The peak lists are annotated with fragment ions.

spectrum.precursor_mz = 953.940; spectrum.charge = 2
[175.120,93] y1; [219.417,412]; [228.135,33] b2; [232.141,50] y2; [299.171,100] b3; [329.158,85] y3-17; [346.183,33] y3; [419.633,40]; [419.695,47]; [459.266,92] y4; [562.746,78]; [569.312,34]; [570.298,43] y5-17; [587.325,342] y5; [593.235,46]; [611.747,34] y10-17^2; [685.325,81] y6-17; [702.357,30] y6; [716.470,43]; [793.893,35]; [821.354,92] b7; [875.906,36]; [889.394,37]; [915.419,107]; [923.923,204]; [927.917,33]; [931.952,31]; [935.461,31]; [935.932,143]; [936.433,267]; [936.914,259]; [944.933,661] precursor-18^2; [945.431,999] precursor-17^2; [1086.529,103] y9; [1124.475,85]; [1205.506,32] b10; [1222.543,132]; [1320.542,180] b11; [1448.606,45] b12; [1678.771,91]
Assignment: LNAIQQDQQQDQLNGR, carrying a calcium ion in place of two protons (+37.947 Da) at an undetermined site (90%)
Protein: Fat-body protein 1 (Fbp1, Q04691)
Protein positions: 415-430

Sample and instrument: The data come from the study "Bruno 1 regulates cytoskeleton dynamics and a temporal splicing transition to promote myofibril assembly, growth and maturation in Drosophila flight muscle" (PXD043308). Sample source (organism): Drosophila melanogaster. Sample conditions: material: flight muscle. The digestion used trypsin. MS2 spectra: HCD, acquired on Q Exactive HF.